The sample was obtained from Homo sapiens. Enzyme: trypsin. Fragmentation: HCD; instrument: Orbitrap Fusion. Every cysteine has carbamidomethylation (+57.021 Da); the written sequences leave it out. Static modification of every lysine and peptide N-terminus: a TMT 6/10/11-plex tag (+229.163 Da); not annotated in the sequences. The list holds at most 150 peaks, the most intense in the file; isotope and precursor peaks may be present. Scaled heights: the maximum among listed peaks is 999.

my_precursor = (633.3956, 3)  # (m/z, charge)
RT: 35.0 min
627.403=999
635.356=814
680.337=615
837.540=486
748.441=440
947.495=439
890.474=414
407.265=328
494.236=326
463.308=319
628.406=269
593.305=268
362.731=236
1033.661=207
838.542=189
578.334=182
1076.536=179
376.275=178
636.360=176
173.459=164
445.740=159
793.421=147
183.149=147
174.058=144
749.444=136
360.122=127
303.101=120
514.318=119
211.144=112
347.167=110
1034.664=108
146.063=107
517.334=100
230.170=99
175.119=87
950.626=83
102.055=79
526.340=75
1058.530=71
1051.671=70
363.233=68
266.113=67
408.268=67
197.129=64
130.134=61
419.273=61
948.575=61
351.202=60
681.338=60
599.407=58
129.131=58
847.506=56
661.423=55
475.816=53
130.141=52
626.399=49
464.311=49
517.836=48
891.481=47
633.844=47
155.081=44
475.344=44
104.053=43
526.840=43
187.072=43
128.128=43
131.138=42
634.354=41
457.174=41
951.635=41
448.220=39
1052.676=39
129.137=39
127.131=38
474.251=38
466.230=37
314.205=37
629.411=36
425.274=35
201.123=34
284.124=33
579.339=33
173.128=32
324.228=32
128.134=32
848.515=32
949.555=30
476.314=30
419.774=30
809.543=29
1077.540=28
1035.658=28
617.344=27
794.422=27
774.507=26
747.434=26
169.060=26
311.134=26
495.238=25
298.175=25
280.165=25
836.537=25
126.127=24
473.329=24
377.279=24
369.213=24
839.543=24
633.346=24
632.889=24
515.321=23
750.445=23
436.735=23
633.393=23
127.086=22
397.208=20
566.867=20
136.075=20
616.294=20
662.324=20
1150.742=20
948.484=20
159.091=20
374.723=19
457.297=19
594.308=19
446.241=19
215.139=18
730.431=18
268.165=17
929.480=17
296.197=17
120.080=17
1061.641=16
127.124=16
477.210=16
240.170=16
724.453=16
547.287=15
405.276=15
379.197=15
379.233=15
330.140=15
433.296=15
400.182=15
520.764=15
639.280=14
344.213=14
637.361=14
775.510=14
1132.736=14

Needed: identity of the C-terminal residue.
Lysine (K).

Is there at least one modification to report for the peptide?
None.

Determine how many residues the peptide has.
14 residues in total.

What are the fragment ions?
reporter ion = 126.127 | reporter ion = 127.124 | reporter ion = 127.131 | reporter ion = 128.128 | reporter ion = 128.134 | reporter ion = 129.131 | reporter ion = 129.137 | reporter ion = 130.134 | reporter ion = 130.141 | reporter ion = 131.138 | intact tag = 230.170 | int GIP = 268.165 | int ITV-H2O = 296.197 | int ITV = 314.205 | int IPI = 324.228 | b1 = 344.213 | y5(2+) = 374.723 | y1 = 376.275 | y1 13C = 377.279 | int PIIT = 425.274 | b2 = 457.297 | y2 = 463.308 | y2 13C = 464.311 | b3 = 514.318 | b3 13C = 515.321 | y3 = 578.334 | y3 13C = 579.339 | a4 = 599.407 | y4-H2O = 617.344 | b4 = 627.403 | b4 13C = 628.406 | b4 13C2 = 629.411 | parent(3+) = 633.393 | y4 = 635.356 | y4 13C = 636.360 | y4 13C2 = 637.361 | b5 = 724.453 | y5-H2O = 730.431 | y5 = 748.441 | y5 13C = 749.444 | y5 13C2 = 750.445 | a6 = 809.543 | b6 = 837.540 | b6 13C = 838.542 | b6 13C2 = 839.543 | y6 = 847.506 | y6 13C = 848.515 | b7 = 950.626 | b7 13C = 951.635 | b8-H2O = 1033.661 | b8-H2O 13C = 1034.664 | b8-H2O 13C2 = 1035.658 | b8 = 1051.671 | b8 13C = 1052.676 | y8 = 1061.641 | b9-H2O = 1132.736 | b9 = 1150.742

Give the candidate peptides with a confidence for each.
NLGIPIITVLGDSK (firm)

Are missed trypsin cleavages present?
No missed cleavages.